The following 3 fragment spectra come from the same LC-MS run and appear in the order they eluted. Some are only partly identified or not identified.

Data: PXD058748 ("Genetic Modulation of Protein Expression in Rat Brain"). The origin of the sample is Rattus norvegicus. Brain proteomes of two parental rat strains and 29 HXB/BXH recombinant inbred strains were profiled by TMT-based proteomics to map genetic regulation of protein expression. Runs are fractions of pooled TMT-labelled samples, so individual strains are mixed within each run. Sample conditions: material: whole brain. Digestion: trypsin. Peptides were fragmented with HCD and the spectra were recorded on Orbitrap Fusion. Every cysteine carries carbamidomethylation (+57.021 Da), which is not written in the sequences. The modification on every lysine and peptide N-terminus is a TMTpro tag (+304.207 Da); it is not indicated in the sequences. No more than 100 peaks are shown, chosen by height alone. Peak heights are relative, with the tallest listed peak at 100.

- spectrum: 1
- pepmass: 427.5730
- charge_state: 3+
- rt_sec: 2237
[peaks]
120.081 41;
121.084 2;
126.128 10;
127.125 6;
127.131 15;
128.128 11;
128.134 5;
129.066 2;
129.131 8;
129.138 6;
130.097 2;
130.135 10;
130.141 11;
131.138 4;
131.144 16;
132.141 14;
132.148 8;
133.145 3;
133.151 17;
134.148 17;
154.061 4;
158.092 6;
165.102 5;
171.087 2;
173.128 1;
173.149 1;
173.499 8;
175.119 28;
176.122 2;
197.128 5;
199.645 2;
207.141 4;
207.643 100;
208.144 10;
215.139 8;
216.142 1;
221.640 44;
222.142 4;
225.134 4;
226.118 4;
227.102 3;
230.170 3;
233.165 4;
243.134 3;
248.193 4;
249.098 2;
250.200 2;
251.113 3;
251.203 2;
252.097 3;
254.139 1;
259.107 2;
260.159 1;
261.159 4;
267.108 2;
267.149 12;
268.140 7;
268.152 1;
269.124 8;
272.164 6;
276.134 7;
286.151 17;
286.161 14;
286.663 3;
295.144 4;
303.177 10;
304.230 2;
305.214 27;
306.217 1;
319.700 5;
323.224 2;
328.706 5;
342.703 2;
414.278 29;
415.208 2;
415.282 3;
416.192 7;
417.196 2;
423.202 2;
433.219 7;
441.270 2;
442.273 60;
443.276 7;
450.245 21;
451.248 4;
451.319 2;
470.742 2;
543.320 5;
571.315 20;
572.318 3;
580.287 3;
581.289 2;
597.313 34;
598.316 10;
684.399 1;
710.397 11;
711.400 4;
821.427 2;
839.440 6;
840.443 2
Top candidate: HEIFFQR, 95%
Chemical formula: C54[13C]7H90N14[15N]2O14 | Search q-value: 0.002 | Protein's organism: Rattus norvegicus | Precursor neutral mass: 1279.697 Da | Order taken from the database: none
What each peak is:
immonium F: 120.081
immonium F+i: 121.084
tag reporter: 126.128
tag reporter: 127.125
tag reporter: 127.131
tag reporter: 128.128
tag reporter: 128.134
tag reporter: 129.131
tag reporter: 129.138
tag reporter: 130.135
tag reporter: 130.141
tag reporter: 131.138
tag reporter: 131.144
tag reporter: 132.141
tag reporter: 132.148
tag reporter: 133.145
tag reporter: 133.151
tag reporter: 134.148
y1-NH3: 158.092
y1: 175.119
y1+i: 176.122
int(EI-CO): 215.139
int(EI-CO)+i: 216.142
b1^2: 221.640
b1^2+i: 222.142
int(IF-CO): 233.165
int(EI): 243.134
int(IF): 261.159
int(FF-CO): 267.149
int(FF-CO)+i: 268.152
int(FQ): 276.134
y2-NH3: 286.151
b2^2: 286.161
b2^2+i: 286.663
int(FF): 295.144
y2: 303.177
tag ion: 305.214
tag ion+i: 306.217
b3^2: 342.703
a1: 414.278
a1+i: 415.282
int(FFQ): 423.202
y3-NH3: 433.219
b1: 442.273
b1+i: 443.276
y3: 450.245
y3+i: 451.248
a2: 543.320
b2: 571.315
b2+i: 572.318
y4-NH3: 580.287
y4-NH3+i: 581.289
y4: 597.313
y4+i: 598.316
b3: 684.399
y5: 710.397
y5+i: 711.400
y6-H2O: 821.427
y6: 839.440
y6+i: 840.443

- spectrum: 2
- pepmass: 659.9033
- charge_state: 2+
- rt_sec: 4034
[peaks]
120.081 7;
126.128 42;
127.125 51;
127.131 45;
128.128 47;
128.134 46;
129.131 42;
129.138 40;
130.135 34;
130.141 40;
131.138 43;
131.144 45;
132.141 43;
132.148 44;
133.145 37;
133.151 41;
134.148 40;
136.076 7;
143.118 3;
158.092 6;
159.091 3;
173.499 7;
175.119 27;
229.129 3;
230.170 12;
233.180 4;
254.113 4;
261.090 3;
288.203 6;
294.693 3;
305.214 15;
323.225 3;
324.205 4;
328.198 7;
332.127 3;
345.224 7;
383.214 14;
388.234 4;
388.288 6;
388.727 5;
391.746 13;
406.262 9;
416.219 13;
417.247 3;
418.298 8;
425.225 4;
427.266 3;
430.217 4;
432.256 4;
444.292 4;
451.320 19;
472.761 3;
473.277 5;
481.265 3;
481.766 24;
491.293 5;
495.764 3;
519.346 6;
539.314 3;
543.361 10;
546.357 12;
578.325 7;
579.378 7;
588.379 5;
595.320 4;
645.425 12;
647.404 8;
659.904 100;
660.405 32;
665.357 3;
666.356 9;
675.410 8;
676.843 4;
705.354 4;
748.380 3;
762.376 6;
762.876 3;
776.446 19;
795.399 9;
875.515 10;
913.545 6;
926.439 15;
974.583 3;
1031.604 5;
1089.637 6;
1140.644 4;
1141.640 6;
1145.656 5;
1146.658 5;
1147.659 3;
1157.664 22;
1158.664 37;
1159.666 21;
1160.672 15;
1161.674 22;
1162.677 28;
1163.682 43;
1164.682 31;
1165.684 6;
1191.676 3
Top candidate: TIQLAAELR, 65%; something unlisted, 35%
Precursor neutral mass: 1317.792 Da
What each peak is:
tag reporter: 126.128
tag reporter: 127.125
tag reporter: 127.131
tag reporter: 128.128
tag reporter: 128.134
tag reporter: 129.131
tag reporter: 129.138
tag reporter: 130.135
tag reporter: 130.141
tag reporter: 131.138
tag reporter: 131.144
tag reporter: 132.141
tag reporter: 132.148
tag reporter: 133.145
tag reporter: 133.151
tag reporter: 134.148
y1-NH3: 158.092
y1: 175.119
y2: 288.203
tag ion: 305.214
b1: 406.262
y3: 417.247
b2: 519.346
b3: 647.404
parent^2: 659.904
parent^2+i: 660.405
y8: 913.545
b7: 1031.604

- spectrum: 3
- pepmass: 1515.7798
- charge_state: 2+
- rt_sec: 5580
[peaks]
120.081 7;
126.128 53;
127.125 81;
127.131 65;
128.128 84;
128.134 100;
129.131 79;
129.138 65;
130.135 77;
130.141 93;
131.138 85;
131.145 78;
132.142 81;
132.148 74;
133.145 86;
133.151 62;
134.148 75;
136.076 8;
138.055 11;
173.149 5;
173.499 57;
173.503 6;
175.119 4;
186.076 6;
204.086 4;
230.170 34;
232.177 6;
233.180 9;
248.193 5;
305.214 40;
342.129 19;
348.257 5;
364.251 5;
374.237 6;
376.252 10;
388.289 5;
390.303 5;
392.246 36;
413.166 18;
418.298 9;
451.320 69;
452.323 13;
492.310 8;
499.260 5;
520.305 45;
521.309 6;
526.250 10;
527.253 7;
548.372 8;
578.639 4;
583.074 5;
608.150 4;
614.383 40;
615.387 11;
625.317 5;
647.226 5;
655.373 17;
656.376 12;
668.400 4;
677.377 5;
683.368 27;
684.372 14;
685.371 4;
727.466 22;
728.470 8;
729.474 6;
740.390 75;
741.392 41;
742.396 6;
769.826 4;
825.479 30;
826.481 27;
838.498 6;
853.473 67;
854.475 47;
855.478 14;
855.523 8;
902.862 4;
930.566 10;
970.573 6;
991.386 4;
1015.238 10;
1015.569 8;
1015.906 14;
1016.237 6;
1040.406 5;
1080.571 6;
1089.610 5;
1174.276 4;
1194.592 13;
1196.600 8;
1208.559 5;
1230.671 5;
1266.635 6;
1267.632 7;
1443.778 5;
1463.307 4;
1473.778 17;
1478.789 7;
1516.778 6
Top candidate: SQYGLPEDAIVYCNFNQLYK, 98%
Chemical formula: C126[13C]14H210N28[15N]4O40S | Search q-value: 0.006 | Protein's organism: Rattus norvegicus | Precursor neutral mass: 3029.545 Da | Order taken from the database: P6-D8, A9-C13, N14-N16
What each peak is:
immonium F: 120.081
tag reporter: 126.128
tag reporter: 127.125
tag reporter: 127.131
tag reporter: 128.128
tag reporter: 128.134
tag reporter: 129.131
tag reporter: 129.138
tag reporter: 130.135
tag reporter: 130.141
tag reporter: 131.138
tag reporter: 131.145
tag reporter: 132.142
tag reporter: 132.148
tag reporter: 133.145
tag reporter: 133.151
tag reporter: 134.148
immonium Y: 136.076
tag ion: 305.214
int(PED): 342.129
a1: 364.251
b1: 392.246
int(PEDA): 413.166
y1: 451.320
y1+i: 452.323
a2: 492.310
b2: 520.305
b2+i: 521.309
int(PEDAI): 526.250
int(PEDAI)+i: 527.253
y2: 614.383
y2+i: 615.387
int(PEDAIV): 625.317
a3: 655.373
a3+i: 656.376
b3: 683.368
b3+i: 684.372
b3+2i: 685.371
y3: 727.466
y3+i: 728.470
y3+2i: 729.474
b4: 740.390
b4+i: 741.392
b4+2i: 742.396
a5: 825.479
a5+i: 826.481
y4-NH3: 838.498
b5: 853.473
b5+i: 854.475
b5+2i: 855.478
y4: 855.523
b8: 1194.592
y7: 1230.671